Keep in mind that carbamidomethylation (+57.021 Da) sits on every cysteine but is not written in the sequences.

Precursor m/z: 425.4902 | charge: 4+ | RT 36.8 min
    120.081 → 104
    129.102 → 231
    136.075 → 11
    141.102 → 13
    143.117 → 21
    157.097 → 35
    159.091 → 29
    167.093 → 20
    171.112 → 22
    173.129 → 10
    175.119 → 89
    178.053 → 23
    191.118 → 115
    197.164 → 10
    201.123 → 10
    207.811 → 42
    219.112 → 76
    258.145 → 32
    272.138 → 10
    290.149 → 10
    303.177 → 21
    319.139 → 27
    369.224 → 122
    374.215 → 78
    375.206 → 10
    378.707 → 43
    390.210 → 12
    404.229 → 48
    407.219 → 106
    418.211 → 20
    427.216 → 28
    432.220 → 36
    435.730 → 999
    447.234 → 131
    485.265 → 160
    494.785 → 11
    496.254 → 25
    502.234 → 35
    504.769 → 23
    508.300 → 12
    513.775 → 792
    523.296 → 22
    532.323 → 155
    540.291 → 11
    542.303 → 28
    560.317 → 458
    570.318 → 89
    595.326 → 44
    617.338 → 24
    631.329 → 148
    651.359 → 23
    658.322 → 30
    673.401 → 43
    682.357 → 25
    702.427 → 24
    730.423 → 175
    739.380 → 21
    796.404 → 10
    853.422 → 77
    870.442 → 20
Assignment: KGFGGILGVGGGSSRPPR
Match confidence: 0.99
PTMs: none
Mass error: -0.5 ppm
Backbone bonds with an ion: 10 of 17
Neutral mass: 1697.932 Da
Stretches of unproven order: K1-G4, G12-R15
Annotation:
120.081 Imm-F
129.102 int. GV-28
143.117 int. GI-28
157.097 int. GV
171.112 int. GI
175.119 y1
319.139 int. GFGG
369.224 y3
378.707 y7^2+
390.210 b4
407.219 y8^2+
427.216 y9-17^2+
435.730 y9^2+
447.234 b5
485.265 y10^2+
504.769 y11-18^2+
508.300 y4-17
513.775 y11^2+
532.323 a6
542.303 b6-18
560.317 b6
570.318 y12^2+
595.326 y5-17
673.401 b7
682.357 y6-17
702.427 a8
730.423 b8
739.380 y7-17
796.404 y8-17
853.422 y9-17
870.442 y9

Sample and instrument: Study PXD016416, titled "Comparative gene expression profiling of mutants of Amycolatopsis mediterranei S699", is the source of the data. The material is from Amycolatopsis mediterranei S699. The proteins were cleaved with trypsin. Instrument: Q Exactive.